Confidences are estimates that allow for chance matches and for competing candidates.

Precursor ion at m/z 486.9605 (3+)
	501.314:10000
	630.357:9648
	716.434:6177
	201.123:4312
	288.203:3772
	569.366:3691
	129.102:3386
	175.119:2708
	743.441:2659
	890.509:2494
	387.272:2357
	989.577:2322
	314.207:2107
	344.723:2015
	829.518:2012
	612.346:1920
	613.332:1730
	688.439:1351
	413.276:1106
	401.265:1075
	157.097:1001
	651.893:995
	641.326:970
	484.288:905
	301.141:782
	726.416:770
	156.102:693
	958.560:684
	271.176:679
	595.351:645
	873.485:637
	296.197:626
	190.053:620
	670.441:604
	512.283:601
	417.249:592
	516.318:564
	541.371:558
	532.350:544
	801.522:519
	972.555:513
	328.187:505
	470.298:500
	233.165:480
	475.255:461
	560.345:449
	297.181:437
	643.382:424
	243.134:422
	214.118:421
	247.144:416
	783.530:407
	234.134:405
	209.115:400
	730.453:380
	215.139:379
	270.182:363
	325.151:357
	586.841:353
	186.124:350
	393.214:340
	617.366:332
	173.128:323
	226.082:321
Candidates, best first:
- GVLK(lac)VFLENVIR: favoured
Assigned peaks:
	501.314:10000 = y4
	630.357:9648 = y5
	716.434:6177 = b6
	201.123:4312 = none
	288.203:3772 = y2
	569.366:3691 = b5
	129.102:3386 = a2
	175.119:2708 = y1
	743.441:2659 = y6
	890.509:2494 = y7
	387.272:2357 = y3
	989.577:2322 = y8
	314.207:2107 = internal LK(lac)
	344.723:2015 = none
	829.518:2012 = b7
	612.346:1920 = y5-H2O
	613.332:1730 = y5-NH3
	688.439:1351 = a6
	413.276:1106 = internal VLK(lac)
	401.265:1075 = none
	157.097:1001 = b2
	651.893:995 = y10^2
	641.326:970 = none
	484.288:905 = y4-NH3
	301.141:782 = none
	726.416:770 = y6-NH3
	156.102:693 = none
	958.560:684 = b8
	271.176:679 = y2-NH3
	595.351:645 = y9^2
	873.485:637 = y7-NH3
	296.197:626 = none
	190.053:620 = none
	670.441:604 = none
	512.283:601 = none
	417.249:592 = none
	516.318:564 = none
	541.371:558 = a5
	532.350:544 = none
	801.522:519 = a7
	972.555:513 = y8-NH3
	328.187:505 = none
	470.298:500 = b4
	233.165:480 = none
	475.255:461 = none
	560.345:449 = internal LK(lac)VF
	297.181:437 = none
	643.382:424 = y10-NH3^2
	243.134:422 = internal LE
	214.118:421 = internal NV
	247.144:416 = internal VF
	783.530:407 = none
	234.134:405 = none
	209.115:400 = none
	730.453:380 = none
	215.139:379 = internal LE-CO
	270.182:363 = b3
	325.151:357 = none
	586.841:353 = y9-NH3^2
	186.124:350 = internal NV-CO
	393.214:340 = none
	617.366:332 = none
	173.128:323 = none
	226.082:321 = none

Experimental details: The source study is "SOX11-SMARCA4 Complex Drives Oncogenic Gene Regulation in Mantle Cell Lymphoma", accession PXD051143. Biological source: Homo sapiens. Conditions of this sample: strain: JVM2; material: nuclear protein extract; genotype: BioID2 only (control); treatment: doxycycline 0.1 ug/mL and biotin 50 uM; time: 24 h; extract: streptavidin pull-down of biotinylated proteins. The proteins underwent trypsin digestion. The instrument was Orbitrap Fusion Lumos, and the fragmentation method was HCD.